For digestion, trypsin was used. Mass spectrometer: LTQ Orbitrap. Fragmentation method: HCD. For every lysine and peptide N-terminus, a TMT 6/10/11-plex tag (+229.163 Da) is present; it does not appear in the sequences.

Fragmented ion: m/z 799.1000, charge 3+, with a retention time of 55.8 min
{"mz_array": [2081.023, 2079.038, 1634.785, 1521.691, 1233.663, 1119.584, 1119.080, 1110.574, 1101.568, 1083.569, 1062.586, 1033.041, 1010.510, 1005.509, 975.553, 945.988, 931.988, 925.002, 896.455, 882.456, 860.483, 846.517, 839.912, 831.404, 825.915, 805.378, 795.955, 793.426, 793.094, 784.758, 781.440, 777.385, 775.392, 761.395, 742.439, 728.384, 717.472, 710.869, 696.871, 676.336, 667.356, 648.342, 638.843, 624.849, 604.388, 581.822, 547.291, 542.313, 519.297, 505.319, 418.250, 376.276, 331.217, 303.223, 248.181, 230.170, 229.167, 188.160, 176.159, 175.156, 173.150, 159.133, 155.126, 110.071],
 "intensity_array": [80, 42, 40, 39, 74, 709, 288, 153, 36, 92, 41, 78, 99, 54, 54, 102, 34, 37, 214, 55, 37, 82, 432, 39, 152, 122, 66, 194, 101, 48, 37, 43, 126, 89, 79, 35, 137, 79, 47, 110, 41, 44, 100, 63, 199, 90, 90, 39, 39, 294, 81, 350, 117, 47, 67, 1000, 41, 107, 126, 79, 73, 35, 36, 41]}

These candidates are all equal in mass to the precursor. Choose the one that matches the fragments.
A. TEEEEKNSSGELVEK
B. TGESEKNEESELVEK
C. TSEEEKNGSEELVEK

C: TSEEEKNGSEELVEK. b and y ions matched to peaks: 12 for A, 14 for B and 26 for C.

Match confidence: 99%
Peak labels: cleaved tag = 230.170 | b11++ = 839.912 | y1 = 376.276 | y2 = 505.319 | b12++ = 896.455 | y3 = 604.388 | parent-NH3+++ = 793.426 | y4 = 717.472 | b10++ = 775.392 | b5 = 805.378 | b1 = 331.217 | b4 = 676.336 | b13++ = 945.988 | parent-H2O+++ = 793.094 | b7++ = 638.843 | b14++ = 1010.510 | b6++ = 581.822 | b3 = 547.291 | y5 = 846.517 | b2 = 418.250 | b9++ = 710.869 | y14++ = 1033.041 | y9 = 1233.663 | y10++ = 795.955 | y6 = 975.553 | a1 = 303.223 | a4 = 648.342 | a5 = 777.385 | y7 = 1062.586 | b8++ = 667.356 | a3 = 519.297 | b11-NH3++ = 831.404 | y12++ = 925.002 | y11++ = 860.483